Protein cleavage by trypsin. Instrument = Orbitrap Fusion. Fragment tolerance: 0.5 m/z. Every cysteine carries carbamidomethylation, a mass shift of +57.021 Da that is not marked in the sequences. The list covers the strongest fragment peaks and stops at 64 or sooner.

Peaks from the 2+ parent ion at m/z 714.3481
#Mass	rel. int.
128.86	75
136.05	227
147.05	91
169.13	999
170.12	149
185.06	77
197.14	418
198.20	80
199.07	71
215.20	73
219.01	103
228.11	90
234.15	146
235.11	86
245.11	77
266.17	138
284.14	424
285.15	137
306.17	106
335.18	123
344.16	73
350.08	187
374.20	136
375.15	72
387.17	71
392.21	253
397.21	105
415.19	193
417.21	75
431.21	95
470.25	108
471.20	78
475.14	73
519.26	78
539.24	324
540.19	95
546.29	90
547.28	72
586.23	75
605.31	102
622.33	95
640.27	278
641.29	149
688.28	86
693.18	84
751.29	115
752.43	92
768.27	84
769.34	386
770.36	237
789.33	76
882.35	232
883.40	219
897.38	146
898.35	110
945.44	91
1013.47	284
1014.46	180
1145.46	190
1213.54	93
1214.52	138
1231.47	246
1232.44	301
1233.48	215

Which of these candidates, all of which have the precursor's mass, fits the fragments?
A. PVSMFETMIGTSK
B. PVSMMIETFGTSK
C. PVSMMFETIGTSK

PVSMMIETFGTSK (B).

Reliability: 0.99
Peak identities:
147.05: y1
169.13: a2
197.14: b2
234.15: y2
266.17: b3-H2O
284.14: b3
335.18: y3
374.20: y4-H2O
387.17: a4
392.21: y4
397.21: b4-H2O
415.19: b4
539.24: y5
540.19: y5 M+1
546.29: b5
622.33: y6-H2O
640.27: y6
751.29: y7-H2O
769.34: y7
882.35: y8
1013.47: y9
1014.46: y9 M+1
1213.54: y11-H2O
1214.52: y11-NH3
1231.47: y11